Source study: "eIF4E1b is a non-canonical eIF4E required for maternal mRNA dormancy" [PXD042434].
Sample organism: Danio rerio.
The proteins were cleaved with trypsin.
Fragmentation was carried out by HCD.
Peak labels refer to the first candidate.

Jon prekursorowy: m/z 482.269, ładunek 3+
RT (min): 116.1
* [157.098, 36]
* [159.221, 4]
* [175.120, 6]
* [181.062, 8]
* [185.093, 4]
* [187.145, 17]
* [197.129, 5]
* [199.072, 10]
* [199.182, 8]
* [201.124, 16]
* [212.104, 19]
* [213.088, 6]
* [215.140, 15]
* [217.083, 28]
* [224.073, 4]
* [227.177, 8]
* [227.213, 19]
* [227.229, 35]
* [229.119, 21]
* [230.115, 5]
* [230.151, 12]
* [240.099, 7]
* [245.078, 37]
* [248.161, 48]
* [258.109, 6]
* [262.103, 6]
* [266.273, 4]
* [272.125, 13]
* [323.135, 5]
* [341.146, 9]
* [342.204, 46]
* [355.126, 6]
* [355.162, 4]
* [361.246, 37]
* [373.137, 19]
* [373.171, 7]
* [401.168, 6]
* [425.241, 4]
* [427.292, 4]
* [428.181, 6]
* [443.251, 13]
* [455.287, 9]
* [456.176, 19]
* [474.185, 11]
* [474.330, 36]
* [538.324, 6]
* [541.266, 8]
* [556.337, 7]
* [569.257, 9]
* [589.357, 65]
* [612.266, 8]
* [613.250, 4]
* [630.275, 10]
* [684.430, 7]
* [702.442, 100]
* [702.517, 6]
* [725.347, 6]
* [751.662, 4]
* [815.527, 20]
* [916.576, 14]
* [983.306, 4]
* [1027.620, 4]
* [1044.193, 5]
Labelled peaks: b2 at 157.098; int. TI-CO at 187.145; int. TI-H2O at 197.129; int. II-CO at 199.182; int. ID-CO at 201.124; int. QT-H2O at 212.104; int. TI at 215.140; int. DE-CO at 217.083; int. II at 227.177; int. ID at 229.119; int. QT at 230.115; y2-H2O at 230.151; int. EQ-H2O at 240.099; int. DE at 245.078; y2 at 248.161; int. EQ at 258.109; b3 at 272.125; int. IID at 342.204; int. DEQ-H2O at 355.126; y3 at 361.246; int. DEQ at 373.137; a4 at 373.171; b4 at 401.168; int. TIID at 443.251; int. IIDI at 455.287; int. DEQT at 474.185; y4 at 474.330; y5 at 589.357; b6-H2O at 612.266; b6-NH3 at 613.250; b6 at 630.275; y6-H2O at 684.430; y6 at 702.442; b7-H2O at 725.347; y7 at 815.527; y8 at 916.576
Top hit: GVDEQTIIDILTK
Match confidence: 0.99
Modifications: none | Bonds covered: 10 of 12 | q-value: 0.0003 | Taxon: Danio rerio | Measured neutral mass: 1443.785 Da | Order not shown by the fragments: G1-V2, T12-K13